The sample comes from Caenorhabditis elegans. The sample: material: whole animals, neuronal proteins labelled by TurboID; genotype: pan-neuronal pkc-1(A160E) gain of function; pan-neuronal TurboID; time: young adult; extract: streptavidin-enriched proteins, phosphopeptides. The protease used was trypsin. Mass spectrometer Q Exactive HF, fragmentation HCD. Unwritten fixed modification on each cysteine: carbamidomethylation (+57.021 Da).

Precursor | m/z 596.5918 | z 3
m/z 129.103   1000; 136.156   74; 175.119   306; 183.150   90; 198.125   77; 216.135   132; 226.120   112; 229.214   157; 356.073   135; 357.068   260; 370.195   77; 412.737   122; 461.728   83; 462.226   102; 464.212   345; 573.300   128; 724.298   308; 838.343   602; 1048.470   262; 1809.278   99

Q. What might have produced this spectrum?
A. SKDNKS[Phospho]PINEMSSDR
Est. probability: 95%

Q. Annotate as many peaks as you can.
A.
| m/z | ion |
|---|---|
| 175.119 | y1 +R |
| 464.212 | y4 +SSD |
| 724.298 | y6 +EM |
| 838.343 | y7 +N |
| 1048.470 | y9 +PI |
| 216.135 | b2 +SK |
| 573.300 | b5 +DNK |
| 198.125 | b2-H2O |
| 370.195 | b7-H3PO4 2+ |